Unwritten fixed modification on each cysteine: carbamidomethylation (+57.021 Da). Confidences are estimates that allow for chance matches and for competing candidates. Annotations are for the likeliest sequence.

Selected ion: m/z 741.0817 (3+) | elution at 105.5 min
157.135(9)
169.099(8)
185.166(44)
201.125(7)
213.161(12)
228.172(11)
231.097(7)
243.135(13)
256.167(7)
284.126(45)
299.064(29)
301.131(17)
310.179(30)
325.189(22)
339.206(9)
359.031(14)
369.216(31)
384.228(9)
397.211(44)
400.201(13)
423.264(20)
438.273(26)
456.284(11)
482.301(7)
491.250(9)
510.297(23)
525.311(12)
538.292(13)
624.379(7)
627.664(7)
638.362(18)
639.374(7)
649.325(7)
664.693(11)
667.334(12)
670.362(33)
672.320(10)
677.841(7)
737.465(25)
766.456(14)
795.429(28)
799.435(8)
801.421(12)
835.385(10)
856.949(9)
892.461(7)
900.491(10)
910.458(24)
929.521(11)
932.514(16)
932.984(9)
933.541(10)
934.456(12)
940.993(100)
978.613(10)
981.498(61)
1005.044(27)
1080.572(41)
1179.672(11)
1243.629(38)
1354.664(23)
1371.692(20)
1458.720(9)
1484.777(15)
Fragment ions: 310.179 = y2 +YK; 423.264 = y3 +I; 538.292 = y4 +D; 667.334 = y5 +E; 795.429 = y6 +K; 910.458 = y7 +D; 981.498 = y8 +A; 491.250 = y8++; 1080.572 = y9 +V; 1243.629 = y10 +Y; 1371.692 = y11 +Q; 1484.777 = y12 +I; 799.435 = y13++ +I; 856.949 = y14++ +D; 892.461 = y15++ +A; 940.993 = y16++ +P; 627.664 = y16+++; 1005.044 = y17++ +K; 670.362 = y17+++; 213.161 = b2 +LV; 624.379 = b6; 737.465 = b7 +I; 978.613 = b9 +IQ; 649.325 = y5-H2O; 1354.664 = y11-NH3; 677.841 = y11-NH3++; 185.166 = a2; 169.099 = int. PA; 228.172 = int. VK; 284.126 = int. PAD; 397.211 = int. PADI; 510.297 = int. PADII
Candidate sequences:
- LVKPADIIQYVADKEDIYK, probability 0.99
Mass error: +8.6 ppm; Matched intensity: 65%; Backbone bonds with an ion: 16 of 18; Measured neutral mass: 2220.223 Da

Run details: Species in the dataset: Ixodes scapularis and Oryctolagus cuniculus. The sample: extract: urea protein extract, trypsin digest. Digestion: trypsin. Measured on Q Exactive HF.